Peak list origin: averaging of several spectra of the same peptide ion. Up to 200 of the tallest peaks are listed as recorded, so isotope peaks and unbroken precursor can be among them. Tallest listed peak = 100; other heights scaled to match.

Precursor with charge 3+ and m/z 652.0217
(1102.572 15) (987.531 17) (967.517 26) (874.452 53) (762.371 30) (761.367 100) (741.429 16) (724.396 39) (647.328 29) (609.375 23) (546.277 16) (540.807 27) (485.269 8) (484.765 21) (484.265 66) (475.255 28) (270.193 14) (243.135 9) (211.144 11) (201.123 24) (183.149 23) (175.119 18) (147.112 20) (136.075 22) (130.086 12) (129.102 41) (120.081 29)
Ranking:
#1 RIPIEDKDLINTANWR [0.99]
PTMs: none
Theoretical neutral mass: 1953.0432 Da
Share of listed intensity explained: 74%
Protein: Desmocollin-3 (DSC3, Q14574)
Residues: 375-390
Organism: Homo sapiens
Fragment annotation:
175.12	y1+
546.28	y4+
647.33	y5+
761.37	y6+
874.45	y7+
987.53	y8+
1102.57	y9+
270.19	b2+
609.38	b5+
724.40	b6+
967.52	b8+
484.27	b8++
540.81	b9++
183.15	internal IP-CO
211.14	internal IP
243.14	internal IE
484.77	b8++ 13C
485.27	b8++ 13C2
762.37	y6+ 13C

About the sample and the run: Sample organism: Homo sapiens. Frag. method: HCD.